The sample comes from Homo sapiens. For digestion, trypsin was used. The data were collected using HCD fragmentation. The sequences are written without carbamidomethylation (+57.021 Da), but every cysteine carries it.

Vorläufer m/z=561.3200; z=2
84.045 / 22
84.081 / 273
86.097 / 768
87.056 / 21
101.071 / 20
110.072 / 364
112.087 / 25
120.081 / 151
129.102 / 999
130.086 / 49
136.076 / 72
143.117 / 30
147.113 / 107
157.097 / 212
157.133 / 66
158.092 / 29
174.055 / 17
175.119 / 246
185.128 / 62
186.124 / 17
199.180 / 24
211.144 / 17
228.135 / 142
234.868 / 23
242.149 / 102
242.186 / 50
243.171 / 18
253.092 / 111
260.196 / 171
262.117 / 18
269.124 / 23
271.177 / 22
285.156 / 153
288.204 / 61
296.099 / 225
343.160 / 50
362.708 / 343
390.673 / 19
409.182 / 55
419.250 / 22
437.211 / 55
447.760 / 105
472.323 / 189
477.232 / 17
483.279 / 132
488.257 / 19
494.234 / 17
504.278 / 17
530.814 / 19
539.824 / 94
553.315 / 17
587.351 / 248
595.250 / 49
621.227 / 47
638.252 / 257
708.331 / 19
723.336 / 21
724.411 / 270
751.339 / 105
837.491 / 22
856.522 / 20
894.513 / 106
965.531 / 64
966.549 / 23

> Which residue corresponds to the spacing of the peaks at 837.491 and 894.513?
That is a gap of 57.022, so it matches glycine (G) (residue mass 57.021).

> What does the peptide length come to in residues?
Residues: 10.

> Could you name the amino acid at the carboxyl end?
The residue is arginine (R).

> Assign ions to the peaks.
175.119: y(1) +R, 288.204: y(2) +L, 472.323: y(4) +AI, 587.351: y(5) +D, 724.411: y(6) +H, 362.708: y(6)++, 837.491: y(7) +L, 419.250: y(7)++, 894.513: y(8) +G, 447.760: y(8)++, 483.279: y(9)++ +A, 157.097: b(1) +[Carbamyl]-L, 228.135: b(2) +A, 285.156: b(3) +G, 158.092: y(1)-NH3, 271.177: y(2)-NH3, 129.102: a(1), 157.133: internal-AI-CO, 185.128: internal-AI, 242.149: internal-AGL, 253.092: internal-HD, 437.211: internal-LHDA, 86.097: immonium L/I, 110.072: immonium H, 112.087: immonium R-NH3

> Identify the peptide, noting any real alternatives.
[Carbamyl]-LAGLHDAILR
How sure: good